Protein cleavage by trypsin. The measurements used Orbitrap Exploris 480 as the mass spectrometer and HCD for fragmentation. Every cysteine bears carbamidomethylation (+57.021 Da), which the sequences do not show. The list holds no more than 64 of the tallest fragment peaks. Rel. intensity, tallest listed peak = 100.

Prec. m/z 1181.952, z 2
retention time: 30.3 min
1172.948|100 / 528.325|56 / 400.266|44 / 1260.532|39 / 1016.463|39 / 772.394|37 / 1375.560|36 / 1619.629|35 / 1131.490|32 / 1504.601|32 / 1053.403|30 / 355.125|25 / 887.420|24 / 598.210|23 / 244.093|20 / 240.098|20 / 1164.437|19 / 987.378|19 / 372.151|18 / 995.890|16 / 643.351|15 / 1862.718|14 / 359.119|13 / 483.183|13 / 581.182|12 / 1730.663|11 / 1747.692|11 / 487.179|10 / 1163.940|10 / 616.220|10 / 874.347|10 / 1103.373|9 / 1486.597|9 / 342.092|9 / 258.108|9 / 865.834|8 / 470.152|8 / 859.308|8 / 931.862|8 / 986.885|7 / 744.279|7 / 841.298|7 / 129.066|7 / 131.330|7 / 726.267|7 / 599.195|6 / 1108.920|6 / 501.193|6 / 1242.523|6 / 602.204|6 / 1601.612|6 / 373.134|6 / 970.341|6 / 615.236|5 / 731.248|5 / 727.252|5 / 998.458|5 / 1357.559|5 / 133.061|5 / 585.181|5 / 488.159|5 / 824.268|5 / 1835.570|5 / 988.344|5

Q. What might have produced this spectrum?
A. EQDQDQDEDEDEDEDQPRK
Chance of being right: 99%

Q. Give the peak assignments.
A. [(240.098, "b2-H2O"), (244.093, "int(QD)"), (258.108, "b2"), (355.125, "b3-H2O"), (359.119, "int(DQD)"), (372.151, "int(QDQ)"), (373.134, "b3"), (400.266, "y3"), (483.183, "b4-H2O"), (487.179, "int(QDQD)"), (488.159, "int(DQDE)"), (501.193, "b4"), (528.325, "y4"), (598.210, "b5-H2O"), (599.195, "b5-NH3"), (616.220, "b5"), (643.351, "y5"), (726.267, "b6-H2O"), (727.252, "b6-NH3"), (744.279, "b6"), (772.394, "y6"), (841.298, "b7-H2O"), (859.308, "b7"), (865.834, "y14-NH3++"), (874.347, "y14++"), (887.420, "y7"), (931.862, "y15++"), (970.341, "b8-H2O"), (986.885, "y16-H2O++"), (987.378, "y16-NH3++"), (988.344, "b8"), (995.890, "y16++"), (998.458, "y8-H2O"), (1016.463, "y8"), (1053.403, "y17++"), (1103.373, "b9"), (1131.490, "y9"), (1172.948, "prec-H2O++"), (1242.523, "y10-H2O"), (1260.532, "y10"), (1357.559, "y11-H2O"), (1375.560, "y11"), (1486.597, "y12-H2O"), (1504.601, "y12"), (1601.612, "y13-H2O"), (1619.629, "y13"), (1730.663, "y14-NH3"), (1747.692, "y14"), (1835.570, "b15"), (1862.718, "y15")]

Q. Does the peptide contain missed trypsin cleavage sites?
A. The count is 1, after R18.

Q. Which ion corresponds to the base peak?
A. The identity of the m/z 1172.948 peak is prec-H2O++: the whole peptide after loss of water.

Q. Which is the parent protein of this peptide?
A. Glycinin G4 (GY4, P02858, Glycine max), residues 332 to 350; the same sequence is also encoded elsewhere (other genes: 2).

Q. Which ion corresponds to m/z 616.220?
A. The ion observed at m/z 616.220 is b5. It represents the first 5 residues (EQDQD), charge 1+.